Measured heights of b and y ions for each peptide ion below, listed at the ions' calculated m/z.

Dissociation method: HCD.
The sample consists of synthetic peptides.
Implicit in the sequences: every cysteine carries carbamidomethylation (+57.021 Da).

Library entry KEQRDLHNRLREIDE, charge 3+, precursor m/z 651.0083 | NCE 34
148.060 35 y1
258.145 4 b2
263.087 12 y2
386.203 4 b3
454.241 8 b7++
465.754 4 y7++
522.775 7 y8++
542.305 4 b4
589.313 5 b9++
591.305 11 y9++
645.855 3 b10++
647.847 100 y10++
657.331 64 b5
661.315 4 y5
705.360 11 y11++
723.905 3 b11++
770.416 3 b6
774.399 12 y6
847.440 3 y13++

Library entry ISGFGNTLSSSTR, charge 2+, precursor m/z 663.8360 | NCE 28
175.119 4 y1
201.123 22 b2
258.145 14 b3
276.167 4 y2
363.199 7 y3
405.213 5 b4
450.231 19 y4
462.235 3 b5
535.267 9 y10++
537.263 66 y5
563.778 13 y11++
576.278 4 b6
607.294 21 y12++
650.347 49 y6
677.325 3 b7
751.394 39 y7
865.437 33 y8
922.459 100 y9
1069.527 16 y10
1126.549 45 y11
1213.581 35 y12

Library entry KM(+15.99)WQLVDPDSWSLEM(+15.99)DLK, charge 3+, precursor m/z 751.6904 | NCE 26
147.113 11 y1
260.197 13 y2
276.138 4 b2
295.641 4 b4++
352.183 7 b5++
375.224 6 y3
382.697 2 y6++
401.718 3 b6++
426.213 4 y7++
459.231 3 b7++
462.217 2 b3
507.758 1 b8++
519.252 10 y8++
522.259 14 y4
562.768 4 y9++
565.271 1 b9++
590.276 17 b4
608.787 5 b10++
651.302 43 y5
668.808 60 y11++
701.827 4 b11++
703.360 40 b5
726.322 13 y12++
745.343 5 b12++
764.386 42 y6
802.428 42 b6
851.418 100 y7
917.455 70 b7
1037.497 20 y8
1053.979 3 b17++
1124.529 19 y9
1129.535 10 b9
1216.567 19 b10
1239.556 9 y10
1336.609 15 y11
1402.646 2 b11
1451.636 12 y12
1489.678 1 b12

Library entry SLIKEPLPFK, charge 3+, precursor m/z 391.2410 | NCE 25
147.113 13 y1
196.121 13 y3++
201.123 18 b2
286.176 1 b5++
294.181 20 y2
301.189 2 y5++
314.207 3 b3
334.703 7 b6++
391.234 100 y3
429.758 7 y7++
442.302 3 b4
486.300 13 y8++
504.318 2 y4
542.842 2 y9++
571.345 19 b5
601.371 9 y5
668.398 32 b6
730.413 7 y6
781.482 2 b7
858.508 2 y7

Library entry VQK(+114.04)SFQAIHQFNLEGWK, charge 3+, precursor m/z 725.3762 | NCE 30
147.113 63 y1
228.134 97 b2
333.192 25 y2
390.214 69 y3
470.272 49 b3
519.256 27 y4
579.788 65 y9++
632.340 19 y5
636.330 10 y10++
671.849 19 y11++
735.878 17 y12++
746.383 25 y6
771.894 10 b12++
809.412 51 y13++
832.431 10 b6
852.928 100 y14++
893.452 62 y7
903.468 16 b7
973.997 79 y15++
1021.510 61 y8
1158.569 70 y9
1271.653 14 y10

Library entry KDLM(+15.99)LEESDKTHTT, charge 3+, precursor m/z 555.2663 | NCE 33
120.066 100 y1
221.113 91 y2
244.129 28 b2
252.628 16 b4++
294.161 16 y5++
309.170 3 b5++
351.674 12 y6++
357.213 34 b3
358.172 28 y3
373.691 12 b6++
395.190 37 y7++
438.213 3 b7++
459.220 28 y4
459.712 22 y8++
504.249 78 b4
524.233 12 y9++
580.775 16 y10++
587.315 25 y5
603.290 3 b10++
617.333 81 b5
653.813 16 b11++
654.293 16 y11++
702.342 41 y6
710.835 16 y12++
722.343 78 b12++
746.375 41 b6
768.348 25 y13++
772.867 9 b13++
789.374 41 y7
875.418 19 b7
918.416 31 y8
1047.459 12 y9
1077.477 6 b9
1160.543 6 y10

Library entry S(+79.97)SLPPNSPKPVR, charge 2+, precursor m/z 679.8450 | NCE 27
175.119 2 y1
368.122 3 b3
371.240 2 y3
447.761 1 y8++
496.288 100 y9++
552.830 3 y10++
596.346 3 y11++
683.420 2 y6
894.516 5 y8
991.568 12 y9

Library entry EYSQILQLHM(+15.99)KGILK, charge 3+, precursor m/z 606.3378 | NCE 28
147.113 10 y1
260.197 9 y2
293.113 11 b2
353.220 2 y6++
421.749 5 y7++
430.302 3 y4
478.292 9 y8++
542.321 22 y9++
558.397 2 y5
598.863 100 y10++
621.288 1 b5
655.405 81 y11++
705.433 5 y6
719.434 21 y12++
762.950 80 y13++
835.950 1 b14++
842.492 7 y7
844.482 5 y14++
955.576 5 y8
1083.634 2 y9
1196.718 1 y10

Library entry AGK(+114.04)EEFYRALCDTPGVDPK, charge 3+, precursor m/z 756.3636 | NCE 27
129.066 1 b2
147.113 6 y1
244.166 100 y2
306.671 1 y6++
359.193 4 y3
371.204 27 b3
470.214 4 b7++
500.246 7 b4
548.265 3 b8++
583.783 4 b9++
612.335 13 y6
629.289 4 b5
640.325 4 b10++
664.835 5 y12++
713.383 8 y7
720.340 2 b11++
746.367 8 y13++
776.357 3 b6
777.854 4 b12++
819.901 15 y14++
828.378 12 b13++
876.904 2 b14++
884.422 25 y15++
905.415 3 b15++
939.421 4 b7
948.943 46 y16++
954.949 4 b16++
988.440 10 y9
1012.463 13 b17++
1101.525 2 y10
1166.559 2 b9
1172.562 2 y11
1279.643 5 b10
1554.701 3 b12
1655.748 6 b13